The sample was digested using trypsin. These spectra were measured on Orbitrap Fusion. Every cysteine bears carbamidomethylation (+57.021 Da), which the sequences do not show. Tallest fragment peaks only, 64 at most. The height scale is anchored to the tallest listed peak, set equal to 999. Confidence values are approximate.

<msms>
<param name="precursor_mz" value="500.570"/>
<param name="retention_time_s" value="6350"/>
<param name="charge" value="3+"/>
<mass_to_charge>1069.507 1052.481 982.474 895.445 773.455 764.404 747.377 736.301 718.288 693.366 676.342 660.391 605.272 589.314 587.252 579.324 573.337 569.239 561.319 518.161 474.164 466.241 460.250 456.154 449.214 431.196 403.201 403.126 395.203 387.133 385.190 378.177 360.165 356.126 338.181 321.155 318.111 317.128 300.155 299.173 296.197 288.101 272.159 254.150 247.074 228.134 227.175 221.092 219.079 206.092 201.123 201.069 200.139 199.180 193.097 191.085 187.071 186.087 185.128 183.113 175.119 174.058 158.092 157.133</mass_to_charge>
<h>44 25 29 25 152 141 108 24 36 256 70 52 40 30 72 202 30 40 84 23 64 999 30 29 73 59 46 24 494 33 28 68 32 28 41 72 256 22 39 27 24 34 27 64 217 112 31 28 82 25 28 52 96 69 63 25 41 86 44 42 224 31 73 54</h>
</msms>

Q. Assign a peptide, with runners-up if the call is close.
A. {"MDALSSMANIAGYR": 0.99}

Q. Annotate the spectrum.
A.
* 157.133 = internal AL-CO
* 158.092 = y1-NH3
* 175.119 = y1
* 183.113 = internal LS-H2O
* 185.128 = internal AL
* 186.087 = internal AN
* 187.071 = internal DA
* 193.097 = internal GY-CO
* 200.139 = internal NI-CO
* 201.123 = internal LS
* 219.079 = a2
* 221.092 = internal GY
* 228.134 = internal NI
* 247.074 = b2
* 254.150 = internal ALS-H2O
* 272.159 = internal ALS
* 299.173 = internal ANI
* 300.155 = internal DAL
* 317.128 = internal MAN
* 318.111 = b3
* 321.155 = y2-NH3
* 338.181 = y2
* 378.177 = y3-NH3
* 395.203 = y3
* 403.201 = a4
* 431.196 = b4
* 449.214 = y4-NH3
* 466.241 = y4
* 579.324 = y5
* 587.252 = b6-H2O
* 676.342 = y6-NH3
* 693.366 = y6
* 718.288 = b7-H2O
* 736.301 = b7
* 747.377 = y7-NH3
* 764.404 = y7
* 895.445 = y8
* 982.474 = y9
* 1052.481 = y10-NH3
* 1069.507 = y10

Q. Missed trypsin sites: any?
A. No missed cleavages.